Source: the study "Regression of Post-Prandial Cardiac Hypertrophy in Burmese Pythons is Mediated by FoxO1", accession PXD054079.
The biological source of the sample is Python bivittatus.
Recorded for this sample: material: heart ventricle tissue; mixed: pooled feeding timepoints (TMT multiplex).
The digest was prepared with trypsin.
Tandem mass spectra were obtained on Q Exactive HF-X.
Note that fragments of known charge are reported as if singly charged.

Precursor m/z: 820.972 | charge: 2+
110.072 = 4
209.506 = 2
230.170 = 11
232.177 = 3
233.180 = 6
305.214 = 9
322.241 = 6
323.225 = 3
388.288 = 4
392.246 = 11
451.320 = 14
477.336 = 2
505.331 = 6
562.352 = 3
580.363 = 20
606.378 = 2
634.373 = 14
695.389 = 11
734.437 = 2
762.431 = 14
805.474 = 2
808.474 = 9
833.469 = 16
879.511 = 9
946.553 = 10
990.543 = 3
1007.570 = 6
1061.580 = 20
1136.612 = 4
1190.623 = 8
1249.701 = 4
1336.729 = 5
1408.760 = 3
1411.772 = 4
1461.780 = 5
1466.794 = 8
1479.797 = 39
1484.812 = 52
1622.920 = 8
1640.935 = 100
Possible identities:
- (+304.21)-SLEQALDEK(+304.21)	0.99
Modifications: a TMTpro tag on the N-terminus and a TMTpro tag on K9; Elemental formula: C59[13C]14H123N13[15N]4O24; Protein's organism: Python bivittatus
Explained peaks:
  305.21 tag ion
  392.25 b(1)
  451.32 y(1)
  477.34 a(2)
  505.33 b(2)
  562.35 y(2)-H2O
  580.36 y(2)
  606.38 a(3)
  634.37 b(3)
  695.39 y(3)
  734.44 a(4)
  762.43 b(4)
  805.47 a(5)
  808.47 y(4)
  833.47 b(5)
  879.51 y(5)
  946.55 b(6)
  990.54 y(6)-NH3
  1007.57 y(6)
  1061.58 b(7)
  1136.61 y(7)
  1190.62 b(8)
  1249.70 y(8)
  1640.94 prec